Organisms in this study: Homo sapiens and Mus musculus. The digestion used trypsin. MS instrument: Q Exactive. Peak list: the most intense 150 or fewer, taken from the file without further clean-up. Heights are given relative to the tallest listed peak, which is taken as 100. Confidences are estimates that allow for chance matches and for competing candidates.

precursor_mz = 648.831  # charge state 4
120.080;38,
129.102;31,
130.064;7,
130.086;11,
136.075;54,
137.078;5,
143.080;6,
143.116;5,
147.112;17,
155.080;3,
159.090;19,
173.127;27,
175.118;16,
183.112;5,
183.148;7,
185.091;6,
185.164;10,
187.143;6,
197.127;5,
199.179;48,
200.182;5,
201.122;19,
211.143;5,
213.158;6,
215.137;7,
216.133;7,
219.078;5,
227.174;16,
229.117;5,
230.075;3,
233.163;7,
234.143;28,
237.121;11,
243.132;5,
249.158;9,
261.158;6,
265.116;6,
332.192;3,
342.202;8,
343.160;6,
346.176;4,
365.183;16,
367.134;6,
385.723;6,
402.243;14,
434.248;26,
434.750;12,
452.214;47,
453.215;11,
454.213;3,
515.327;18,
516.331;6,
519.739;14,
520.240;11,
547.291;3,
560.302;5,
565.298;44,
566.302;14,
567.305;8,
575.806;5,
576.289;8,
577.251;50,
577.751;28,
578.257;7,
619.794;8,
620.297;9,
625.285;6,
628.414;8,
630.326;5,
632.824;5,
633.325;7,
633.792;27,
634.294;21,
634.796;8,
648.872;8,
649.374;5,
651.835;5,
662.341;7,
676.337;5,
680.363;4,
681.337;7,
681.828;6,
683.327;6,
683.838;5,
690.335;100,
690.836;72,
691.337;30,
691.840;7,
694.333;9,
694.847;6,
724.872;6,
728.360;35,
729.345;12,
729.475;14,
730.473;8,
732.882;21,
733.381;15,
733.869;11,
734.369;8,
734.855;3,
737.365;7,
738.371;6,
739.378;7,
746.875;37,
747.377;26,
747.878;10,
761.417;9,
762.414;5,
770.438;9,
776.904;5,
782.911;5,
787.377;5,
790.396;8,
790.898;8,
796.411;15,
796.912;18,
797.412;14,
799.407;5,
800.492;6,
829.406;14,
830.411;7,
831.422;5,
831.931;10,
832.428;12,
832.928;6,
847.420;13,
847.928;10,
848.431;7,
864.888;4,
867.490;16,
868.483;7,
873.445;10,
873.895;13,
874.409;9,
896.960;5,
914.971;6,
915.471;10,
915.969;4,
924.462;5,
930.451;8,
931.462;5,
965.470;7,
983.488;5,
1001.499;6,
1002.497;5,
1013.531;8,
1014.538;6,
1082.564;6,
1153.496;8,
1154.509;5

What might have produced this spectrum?
IIDWDRLTHNDIVATTYLSMSK (firm, 99%)

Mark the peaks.
147.112: y1 +K, 234.143: y2 +S, 365.183: y3 +M, 452.214: y4 +S, 565.298: y5 +L, 728.360: y6 +Y, 829.406: y7 +T, 930.451: y8 +T, 1001.499: y9 +A, 227.174: b2 +II, 342.202: b3 +D, 799.407: b6 +WDR, 1013.531: b8 +LT, 575.806: b9(2+) +H, 632.824: b10(2+) +N, 690.335: b11(2+) +D, 746.875: b12(2+) +I, 796.411: b13(2+) +V, 831.931: b14(2+) +A, 129.102: y1-H2O, 130.086: y1-NH3, 216.133: y2-H2O, 547.291: y5-H2O, 983.488: y9-H2O, 681.828: b11-NH3(2+), 873.445: b15-H2O(2+), 924.462: b16-NH3(2+), 199.179: a2, 173.127: internal-LS-CO, 183.112: internal-LS-H2O, 185.164: internal-IV-CO, 187.143: internal-LT-CO, 197.127: internal-LT-H2O, 201.122: internal-LS, 213.158: internal-IV, 215.137: internal-LT, 219.078: internal-SM, 229.117: internal-ID, 230.075: internal-ND, 237.121: internal-TY-CO, 265.116: internal-TY, 343.160: internal-NDI, 367.134: internal-HND, 136.075: immonium Y, 159.090: immonium W, 137.078: immonium Y isotope, 200.182: a2 isotope, 453.215: y4 isotope, 566.302: y5 isotope, 567.305: y5 2nd isotope, 633.325: b10(2+) isotope, 690.836: b11(2+) isotope, 691.337: b11(2+) 2nd isotope, 691.840: b11(2+) 3rd isotope, 747.377: b12(2+) isotope, 747.878: b12(2+) 2nd isotope, 796.912: b13(2+) isotope, 797.412: b13(2+) 2nd isotope, 830.411: y7 isotope, 831.422: y7 2nd isotope, 832.428: b14(2+) isotope, 832.928: b14(2+) 2nd isotope, 931.462: y8 isotope, 1002.497: y9 isotope, 1014.538: b8 isotope

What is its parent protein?
Dysferlin (DYSF, O75923, Homo sapiens), residues 463 to 484.

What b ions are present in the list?
b2, b3, b6, b8, b9, b10, b11, b12, b13 and b14.

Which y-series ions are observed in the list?
y1, y2, y3, y4, y5, y6, y7, y8 and y9.